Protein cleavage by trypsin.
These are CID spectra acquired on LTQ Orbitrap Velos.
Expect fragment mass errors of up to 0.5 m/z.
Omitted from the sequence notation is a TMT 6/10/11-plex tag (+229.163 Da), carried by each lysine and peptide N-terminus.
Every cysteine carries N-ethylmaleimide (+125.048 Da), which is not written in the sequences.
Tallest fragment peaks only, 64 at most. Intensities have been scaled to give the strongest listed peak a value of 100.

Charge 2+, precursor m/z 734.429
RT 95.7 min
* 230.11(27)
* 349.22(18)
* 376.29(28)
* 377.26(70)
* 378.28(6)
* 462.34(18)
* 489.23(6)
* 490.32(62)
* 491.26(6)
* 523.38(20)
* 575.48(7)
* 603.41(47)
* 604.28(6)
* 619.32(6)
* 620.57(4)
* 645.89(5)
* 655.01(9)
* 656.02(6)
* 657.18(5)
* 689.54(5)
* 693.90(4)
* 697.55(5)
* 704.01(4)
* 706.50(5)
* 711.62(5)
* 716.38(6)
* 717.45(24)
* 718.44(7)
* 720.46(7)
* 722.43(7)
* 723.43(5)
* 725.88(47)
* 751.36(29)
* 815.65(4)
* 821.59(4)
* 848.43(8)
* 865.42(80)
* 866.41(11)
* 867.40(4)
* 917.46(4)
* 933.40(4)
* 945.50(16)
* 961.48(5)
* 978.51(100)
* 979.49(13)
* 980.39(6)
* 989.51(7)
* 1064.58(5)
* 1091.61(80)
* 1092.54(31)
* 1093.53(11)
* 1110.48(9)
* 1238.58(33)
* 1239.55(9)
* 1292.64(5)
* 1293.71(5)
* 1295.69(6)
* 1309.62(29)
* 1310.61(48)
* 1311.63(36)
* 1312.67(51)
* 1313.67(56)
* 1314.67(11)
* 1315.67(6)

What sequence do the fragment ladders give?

Precursor neutral mass is 1466.843 Da (m/z 734.429, charge state 2+).

The y series is read from the C-terminus and starts from water plus a proton (19.018):
y1 376.29: +357.27 = K(+229.16)
y2 523.38: +147.09 = F
y3 751.36: +227.98 = C(+125.05)
y4 865.42: +114.06 = N
y5 978.51: +113.09 = L/I
y6 1091.61: +113.10 = L/I
Last y ion to whole peptide (MH+): 376.24 = F with the terminal +229.16

b ions, from the N-terminus, starting at a proton (1.007):
b1 377.26: +376.25 = F with the terminal +229.16
b2 490.32: +113.06 = L/I
b3 603.41: +113.09 = L/I
b4 717.45: +114.04 = N
b5 945.50: +228.05 = C(+125.05)
Gap from the last b ion to MH+ - H2O: 504.34 = a gap, perhaps F + K(+229.16), or K(+229.16) + M(+15.99)

This spectrum was matched to FIINCFK, which has a computed mass of 1466.836 Da. Telling L from I takes more than these masses.

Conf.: high
Fragment assignments: 376.29 [y1]; 523.38 [y2]; 751.36 [y3]; 865.42 [y4]; 978.51 [y5]; 1091.61 [y6]; 377.26 [b1]; 490.32 [b2]; 603.41 [b3]; 717.45 [b4]; 945.50 [b5]; 848.43 [y4-NH3]; 961.48 [y5-NH3]; 349.22 [a1]; 462.34 [a2]; 575.48 [a3]; 689.54 [a4]; 917.46 [a5]; 1064.58 [a6]; 725.88 [precursor-H2O 2+]; 378.28 [b1 isotope]; 491.26 [b2 isotope]; 604.28 [b3 isotope]; 718.44 [b4 isotope]; 866.41 [y4 isotope]; 979.49 [y5 isotope]